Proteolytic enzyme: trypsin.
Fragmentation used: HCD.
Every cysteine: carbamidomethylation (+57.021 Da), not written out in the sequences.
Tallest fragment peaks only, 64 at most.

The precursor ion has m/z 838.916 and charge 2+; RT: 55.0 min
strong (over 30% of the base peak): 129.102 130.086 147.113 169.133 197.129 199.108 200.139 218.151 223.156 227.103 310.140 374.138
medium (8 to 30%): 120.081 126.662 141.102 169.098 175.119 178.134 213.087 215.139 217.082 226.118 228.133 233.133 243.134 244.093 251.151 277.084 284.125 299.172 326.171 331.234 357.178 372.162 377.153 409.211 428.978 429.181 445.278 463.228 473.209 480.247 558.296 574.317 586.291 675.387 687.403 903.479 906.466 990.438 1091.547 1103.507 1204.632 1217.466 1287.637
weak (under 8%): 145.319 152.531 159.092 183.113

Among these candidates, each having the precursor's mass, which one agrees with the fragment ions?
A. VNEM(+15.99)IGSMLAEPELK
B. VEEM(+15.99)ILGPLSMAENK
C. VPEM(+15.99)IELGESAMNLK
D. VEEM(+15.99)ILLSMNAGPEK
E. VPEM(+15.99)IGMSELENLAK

E, VPEM(+15.99)IGMSELENLAK.

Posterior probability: 99%
Peaks accounted for: y1-H2O = 129.102; y1-NH3 = 130.086; y1 = 147.113; a2 = 169.133; b2 = 197.129; y2-H2O = 200.139; y2 = 218.151; NLA internal = 299.172; b3 = 326.171; y3 = 331.234; LEN internal = 357.178; PEM(+15.99) internal = 374.138; b4-CH4SO = 409.211; y4 = 445.278; b4 = 473.209; a5 = 558.296; y5 = 574.317; b5 = 586.291; y6 = 687.403; y8 = 903.479; b9 = 990.438; y10 = 1091.547; b10 = 1103.507; y11 = 1204.632